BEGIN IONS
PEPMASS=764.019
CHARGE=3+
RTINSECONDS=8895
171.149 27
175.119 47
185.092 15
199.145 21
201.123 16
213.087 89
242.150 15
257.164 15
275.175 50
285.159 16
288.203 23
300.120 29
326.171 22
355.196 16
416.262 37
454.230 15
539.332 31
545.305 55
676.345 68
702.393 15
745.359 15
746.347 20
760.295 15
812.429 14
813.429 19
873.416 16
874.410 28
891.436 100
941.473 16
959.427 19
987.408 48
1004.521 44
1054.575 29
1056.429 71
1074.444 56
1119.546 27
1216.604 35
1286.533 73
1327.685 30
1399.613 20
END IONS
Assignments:
| m/z | ion |
|---|---|
| 175.119 | y1 +R |
| 288.203 | y2 +I |
| 416.262 | y3 +Q |
| 545.305 | y4 +E |
| 676.345 | y5 +M |
| 891.436 | y7 +QS |
| 1004.521 | y8 +L |
| 1119.546 | y9 +D |
| 1216.604 | y10 +P |
| 760.295 | b5 |
| 1074.444 | b9 |
| 1286.533 | b11 +PD |
| 1399.613 | b12 +L |
| 746.347 | y6-17 |
| 874.410 | y7-17 |
| 285.159 | b2-18 |
| 275.175 | a2 |
| 185.092 | internal-SP |
| 201.123 | internal-LS |
| 213.087 | internal-PD |
| 242.150 | internal-LQ |
| 300.120 | internal-SPD |
| 326.171 | internal-PDL |
| 355.196 | internal-GLSP |
| 454.230 | internal-PDLQ |
Sequence: [Acetyl]-IFC[Carbamidomethyl]C[Carbamidomethyl]HGGLSPDLQSMEQIR
How sure: 0.75
Alternatives: something unlisted (0.25)
Neutral mass: 2289.035 Da

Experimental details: The sample was taken from Mus musculus. Recorded for this sample: material: whole brain lysate immunoprecipitate; treatment: anti-Gαo IP, GDP; dose: 100 µM nucleotide; extract: gel plug in-gel tryptic digest. Protease: trypsin. Mass spectrometer used: Q Exactive Plus.